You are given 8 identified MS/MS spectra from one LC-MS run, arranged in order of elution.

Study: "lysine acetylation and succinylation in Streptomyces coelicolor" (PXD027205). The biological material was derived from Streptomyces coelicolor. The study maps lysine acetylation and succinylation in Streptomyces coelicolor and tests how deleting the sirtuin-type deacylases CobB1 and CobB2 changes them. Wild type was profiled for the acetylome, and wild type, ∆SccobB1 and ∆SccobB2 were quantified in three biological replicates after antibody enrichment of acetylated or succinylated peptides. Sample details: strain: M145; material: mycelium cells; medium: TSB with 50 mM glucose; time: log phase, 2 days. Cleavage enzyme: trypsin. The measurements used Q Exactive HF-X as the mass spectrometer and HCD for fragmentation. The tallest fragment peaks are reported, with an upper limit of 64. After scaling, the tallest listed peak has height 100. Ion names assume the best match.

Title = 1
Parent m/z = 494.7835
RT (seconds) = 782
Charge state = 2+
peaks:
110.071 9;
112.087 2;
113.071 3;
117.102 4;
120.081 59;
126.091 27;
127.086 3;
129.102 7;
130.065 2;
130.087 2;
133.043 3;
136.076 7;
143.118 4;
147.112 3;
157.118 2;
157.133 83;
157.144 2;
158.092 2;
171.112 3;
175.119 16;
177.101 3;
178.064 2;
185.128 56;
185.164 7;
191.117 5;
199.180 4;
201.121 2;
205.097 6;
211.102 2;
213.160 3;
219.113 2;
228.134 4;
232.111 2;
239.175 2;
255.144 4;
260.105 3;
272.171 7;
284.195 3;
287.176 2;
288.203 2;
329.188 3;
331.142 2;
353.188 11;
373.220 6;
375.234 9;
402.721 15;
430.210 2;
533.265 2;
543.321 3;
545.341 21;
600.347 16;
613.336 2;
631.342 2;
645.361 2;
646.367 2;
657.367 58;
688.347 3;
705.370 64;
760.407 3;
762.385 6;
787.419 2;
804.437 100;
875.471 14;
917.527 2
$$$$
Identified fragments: 175.119 = y1, 288.203 = y2, 375.234 = y3, 545.341 = y4, 705.370 = y5, 353.188 = y5++, 804.437 = y6, 402.721 = y6++, 917.527 = y7, 185.128 = b2, 284.195 = b3, 158.092 = y1-NH3, 688.347 = y5-NH3, 787.419 = y6-NH3, 157.133 = a2, 185.164 = LV-CO internal, 201.121 = SL internal, 213.160 = LV internal, 232.111 = VC[Carbamidomethyl]-CO internal, 260.105 = VC[Carbamidomethyl] internal, 331.142 = C[Carbamidomethyl]K[Acetyl] internal, 430.210 = VC[Carbamidomethyl]K[Acetyl] internal, 112.087 = imm R-NH3, 126.091 = imm K(ac)-NH3, 133.043 = imm C(cam), 143.118 = imm K(ac)
Candidates, best first: {"ALVC[Carbamidomethyl]K[Acetyl]SLR": "high, 99%"}

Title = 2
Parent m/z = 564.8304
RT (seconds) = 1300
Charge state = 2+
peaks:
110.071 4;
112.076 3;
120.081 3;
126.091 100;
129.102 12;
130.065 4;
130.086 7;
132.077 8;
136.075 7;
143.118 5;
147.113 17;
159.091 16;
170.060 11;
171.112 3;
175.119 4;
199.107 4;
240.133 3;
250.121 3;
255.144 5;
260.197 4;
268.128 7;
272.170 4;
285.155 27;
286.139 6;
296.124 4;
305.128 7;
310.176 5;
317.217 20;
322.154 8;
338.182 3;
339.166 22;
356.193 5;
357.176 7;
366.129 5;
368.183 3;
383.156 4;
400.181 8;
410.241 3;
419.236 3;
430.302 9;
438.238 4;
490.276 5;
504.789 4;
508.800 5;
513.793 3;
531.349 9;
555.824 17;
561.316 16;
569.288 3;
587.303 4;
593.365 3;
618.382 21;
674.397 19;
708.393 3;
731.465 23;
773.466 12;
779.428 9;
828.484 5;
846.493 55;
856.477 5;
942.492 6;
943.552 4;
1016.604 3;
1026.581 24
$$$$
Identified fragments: 175.119 = y1, 272.170 = y2, 419.236 = y3, 490.276 = y4, 561.316 = y5, 674.397 = y6, 773.466 = y7, 356.193 = b3, 255.144 = y2-NH3, 338.182 = b3-H2O, 339.166 = b3-NH3, 438.238 = b4-NH3, 555.824 = precursor-H2O++, 120.081 = imm F, 126.091 = imm K(ac)-NH3, 143.118 = imm K(ac)
Candidates, best first: {"QGK[Acetyl]VIAAFPR": "high, 99%"}

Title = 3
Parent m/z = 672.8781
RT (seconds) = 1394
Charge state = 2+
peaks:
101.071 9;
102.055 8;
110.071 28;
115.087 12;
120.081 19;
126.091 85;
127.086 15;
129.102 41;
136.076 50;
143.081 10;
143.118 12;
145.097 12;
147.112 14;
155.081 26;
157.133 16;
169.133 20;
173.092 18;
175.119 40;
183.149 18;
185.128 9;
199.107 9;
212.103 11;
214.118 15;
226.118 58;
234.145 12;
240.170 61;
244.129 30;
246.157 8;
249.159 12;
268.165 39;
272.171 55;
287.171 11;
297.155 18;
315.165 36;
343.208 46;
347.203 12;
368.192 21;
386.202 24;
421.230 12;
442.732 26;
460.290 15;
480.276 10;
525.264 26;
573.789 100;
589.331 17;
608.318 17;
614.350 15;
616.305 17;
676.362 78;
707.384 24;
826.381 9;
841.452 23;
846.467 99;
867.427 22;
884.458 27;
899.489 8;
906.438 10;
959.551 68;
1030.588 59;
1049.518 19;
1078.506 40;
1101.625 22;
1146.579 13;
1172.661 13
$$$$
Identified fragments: 175.119 = y1, 246.157 = y2, 347.203 = y3, 460.290 = y4, 589.331 = y5, 676.362 = y6, 846.467 = y7, 959.551 = y8, 480.276 = y8++, 1030.588 = y9, 1101.625 = y10, 1172.661 = y11, 173.092 = b2, 244.129 = b3, 315.165 = b4, 386.202 = b5, 155.081 = b2-H2O, 226.118 = b3-H2O, 297.155 = b4-H2O, 368.192 = b5-H2O, 145.097 = a2, 287.171 = a4, 214.118 = AAA internal, 102.055 = imm E, 126.091 = imm K(ac)-NH3, 143.118 = imm K(ac)
Candidates, best first: {"ATAAAIK[Acetyl]SELTAR": "high, 99%"}

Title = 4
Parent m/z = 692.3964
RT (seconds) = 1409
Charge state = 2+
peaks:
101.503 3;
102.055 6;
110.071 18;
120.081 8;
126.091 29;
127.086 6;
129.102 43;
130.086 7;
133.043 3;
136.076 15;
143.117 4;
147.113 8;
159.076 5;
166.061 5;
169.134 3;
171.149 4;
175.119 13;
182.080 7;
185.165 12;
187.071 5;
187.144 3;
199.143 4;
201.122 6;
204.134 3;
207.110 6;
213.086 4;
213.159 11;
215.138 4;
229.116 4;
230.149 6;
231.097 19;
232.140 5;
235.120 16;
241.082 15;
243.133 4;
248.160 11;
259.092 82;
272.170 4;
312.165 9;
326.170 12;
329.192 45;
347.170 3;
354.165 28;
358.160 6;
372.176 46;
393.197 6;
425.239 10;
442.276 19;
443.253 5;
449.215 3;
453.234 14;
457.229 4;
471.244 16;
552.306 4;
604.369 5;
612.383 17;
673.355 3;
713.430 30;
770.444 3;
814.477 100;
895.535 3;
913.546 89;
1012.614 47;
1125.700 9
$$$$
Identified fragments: 175.119 = y1, 232.140 = y2, 329.192 = y3, 442.276 = y4, 612.383 = y5, 713.430 = y6, 814.477 = y7, 913.546 = y8, 1012.614 = y9, 1125.700 = y10, 259.092 = b2, 372.176 = b3, 471.244 = b4, 312.165 = y3-NH3, 895.535 = y8-H2O, 241.082 = b2-H2O, 354.165 = b3-H2O, 453.234 = b4-H2O, 552.306 = b5-H2O, 102.055 = a1, 231.097 = a2, 171.149 = VV-CO internal, 185.165 = IV-CO internal, 199.143 = VV internal, 201.122 = VT internal, 213.159 = IV internal, 215.138 = EI-CO internal, 243.133 = EI internal, 126.091 = imm K(ac)-NH3, 143.117 = imm K(ac)
Candidates, best first: {"EEIVVTTK[Acetyl]LPGR": "high, 99%"}

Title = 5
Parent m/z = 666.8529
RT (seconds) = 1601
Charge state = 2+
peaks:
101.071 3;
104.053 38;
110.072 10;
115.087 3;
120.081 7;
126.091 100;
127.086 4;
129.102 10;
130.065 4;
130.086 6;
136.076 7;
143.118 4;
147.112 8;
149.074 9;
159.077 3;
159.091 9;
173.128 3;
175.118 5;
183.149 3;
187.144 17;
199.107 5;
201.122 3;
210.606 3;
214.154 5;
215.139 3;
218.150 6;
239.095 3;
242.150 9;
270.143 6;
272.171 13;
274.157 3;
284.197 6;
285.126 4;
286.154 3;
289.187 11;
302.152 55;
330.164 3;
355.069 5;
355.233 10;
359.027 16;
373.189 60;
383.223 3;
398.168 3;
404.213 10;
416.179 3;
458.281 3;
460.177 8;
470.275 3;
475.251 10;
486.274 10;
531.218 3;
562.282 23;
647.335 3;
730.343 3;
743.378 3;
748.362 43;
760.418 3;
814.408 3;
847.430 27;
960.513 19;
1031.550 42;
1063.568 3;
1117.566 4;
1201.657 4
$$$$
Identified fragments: 147.112 = y1, 218.150 = y2, 289.187 = y3, 404.213 = y4, 475.251 = y5, 562.282 = y6, 748.362 = y7, 847.430 = y8, 960.513 = y9, 1031.550 = y10, 1201.657 = y11, 302.152 = b2, 373.189 = b3, 486.274 = b4, 129.102 = y1-H2O, 130.086 = y1-NH3, 201.122 = y2-NH3, 285.126 = b2-NH3, 274.157 = a2, 458.281 = a4, 159.077 = SA internal, 214.154 = K[Acetyl]A-CO internal, 242.150 = K[Acetyl]A internal, 284.197 = ALV internal, 286.154 = VW internal, 355.233 = K[Acetyl]AL internal, 470.275 = ALVW internal, 104.053 = imm M, 126.091 = imm K(ac)-NH3, 143.118 = imm K(ac), 159.091 = imm W
Candidates, best first: {"MK[Acetyl]ALVWSADAAK": "high, 99%"}

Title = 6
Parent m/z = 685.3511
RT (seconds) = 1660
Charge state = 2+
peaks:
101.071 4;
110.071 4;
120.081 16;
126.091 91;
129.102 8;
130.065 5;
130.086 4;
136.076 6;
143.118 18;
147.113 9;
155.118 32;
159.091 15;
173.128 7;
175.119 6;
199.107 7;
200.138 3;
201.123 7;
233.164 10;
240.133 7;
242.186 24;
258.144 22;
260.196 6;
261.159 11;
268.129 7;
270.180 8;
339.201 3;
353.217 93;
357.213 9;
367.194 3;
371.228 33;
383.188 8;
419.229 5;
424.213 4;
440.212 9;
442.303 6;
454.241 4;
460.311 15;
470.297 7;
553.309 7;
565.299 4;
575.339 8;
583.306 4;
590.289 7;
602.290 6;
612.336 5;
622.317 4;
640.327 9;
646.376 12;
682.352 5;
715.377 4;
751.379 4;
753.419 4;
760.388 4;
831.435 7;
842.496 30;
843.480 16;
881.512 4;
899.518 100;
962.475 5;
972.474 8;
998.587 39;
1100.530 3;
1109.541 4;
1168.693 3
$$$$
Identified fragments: 147.113 = y1, 419.229 = y4, 590.289 = y7, 760.388 = y8, 831.435 = y9, 962.475 = y10, 261.159 = b2, 1109.541 = b11, 129.102 = y1-H2O, 130.086 = y1-NH3, 233.164 = a2, 120.081 = imm F, 126.091 = imm K(ac)-NH3, 143.118 = imm K(ac)
Candidates, best first: {"FLFMAK[Acetyl]GGGSANK": "fairly high, 90%"}

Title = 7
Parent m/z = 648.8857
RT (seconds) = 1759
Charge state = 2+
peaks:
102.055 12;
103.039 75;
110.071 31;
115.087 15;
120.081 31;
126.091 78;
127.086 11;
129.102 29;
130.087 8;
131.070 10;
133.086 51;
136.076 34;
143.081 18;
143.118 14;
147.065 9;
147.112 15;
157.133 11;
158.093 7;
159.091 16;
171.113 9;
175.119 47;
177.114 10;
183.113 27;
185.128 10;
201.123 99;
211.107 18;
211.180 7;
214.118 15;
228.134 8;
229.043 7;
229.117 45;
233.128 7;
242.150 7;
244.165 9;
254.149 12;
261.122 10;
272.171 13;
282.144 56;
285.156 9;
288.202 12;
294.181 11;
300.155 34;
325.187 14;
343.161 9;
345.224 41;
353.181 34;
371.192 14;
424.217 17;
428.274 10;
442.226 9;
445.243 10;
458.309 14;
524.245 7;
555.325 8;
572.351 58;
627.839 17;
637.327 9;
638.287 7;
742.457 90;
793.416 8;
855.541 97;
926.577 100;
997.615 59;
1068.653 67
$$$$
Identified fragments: 175.119 = y1, 288.202 = y2, 345.224 = y3, 458.309 = y4, 572.351 = y5, 742.457 = y6, 855.541 = y7, 428.274 = y7++, 926.577 = y8, 997.615 = y9, 1068.653 = y10, 229.117 = b2, 300.155 = b3, 371.192 = b4, 442.226 = b5, 158.093 = y1-NH3, 555.325 = y5-NH3, 211.107 = b2-H2O, 282.144 = b3-H2O, 353.181 = b4-H2O, 424.217 = b5-H2O, 102.055 = a1, 201.123 = a2, 115.087 = AA-CO internal, 143.081 = AA internal, 157.133 = AL-CO internal, 171.113 = VA internal, 185.128 = AL internal, 214.118 = AAA internal, 228.134 = NI internal, 242.150 = VAA internal, 285.156 = K[Acetyl]N internal, 126.091 = imm K(ac)-NH3, 143.118 = imm K(ac)
Candidates, best first: {"EVAAALK[Acetyl]NIGIR": "high, 99%"}

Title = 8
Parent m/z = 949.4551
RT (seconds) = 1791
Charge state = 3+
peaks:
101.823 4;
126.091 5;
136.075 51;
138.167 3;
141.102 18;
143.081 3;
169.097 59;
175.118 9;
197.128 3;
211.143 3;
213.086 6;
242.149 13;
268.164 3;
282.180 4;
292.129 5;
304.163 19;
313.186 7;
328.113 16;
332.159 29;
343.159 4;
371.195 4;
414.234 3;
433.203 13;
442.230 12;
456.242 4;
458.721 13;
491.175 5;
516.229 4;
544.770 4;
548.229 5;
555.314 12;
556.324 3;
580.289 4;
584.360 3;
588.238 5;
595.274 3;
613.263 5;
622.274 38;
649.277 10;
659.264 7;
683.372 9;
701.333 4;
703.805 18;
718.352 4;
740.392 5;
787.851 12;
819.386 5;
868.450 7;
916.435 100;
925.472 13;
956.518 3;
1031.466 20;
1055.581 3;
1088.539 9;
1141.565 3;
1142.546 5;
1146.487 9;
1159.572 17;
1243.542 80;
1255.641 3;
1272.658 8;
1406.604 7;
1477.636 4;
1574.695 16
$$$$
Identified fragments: 175.118 = y1, 304.163 = y2, 433.203 = y3, 548.229 = y4, 649.277 = y5, 819.386 = y6, 916.435 = y7, 458.721 = y7++, 1031.466 = y8, 516.229 = y8++, 1146.487 = y9, 1243.542 = y10, 622.274 = y10++, 1406.604 = y11, 703.805 = y11++, 1477.636 = y12, 1574.695 = y13, 787.851 = y13++, 143.081 = b2, 242.149 = b3, 313.186 = b4, 442.230 = b5, 555.314 = b6, 683.372 = b7, 740.392 = b8, 868.450 = b9, 925.472 = b10, 1088.539 = b11, 1159.572 = b12, 1272.658 = b13, 613.263 = y10-H2O++, 1141.565 = b12-H2O, 1142.546 = b12-NH3, 414.234 = a5, 141.102 = PA-CO internal, 169.097 = PA internal, 211.143 = LP internal, 213.086 = PD internal, 268.164 = PK[Acetyl] internal, 282.180 = ALP internal, 292.129 = GYA internal, 328.113 = PDD internal, 332.159 = PAY internal, 371.195 = ELQ internal, 491.175 = YPDD internal, 595.274 = PDDPK[Acetyl] internal, 659.264 = PAYPDD internal, 126.091 = imm K(ac)-NH3, 136.075 = imm Y
Candidates, best first: {"AAVAELQGQGYALPAYPDDPK[Acetyl]TDEER": "high, 99%"}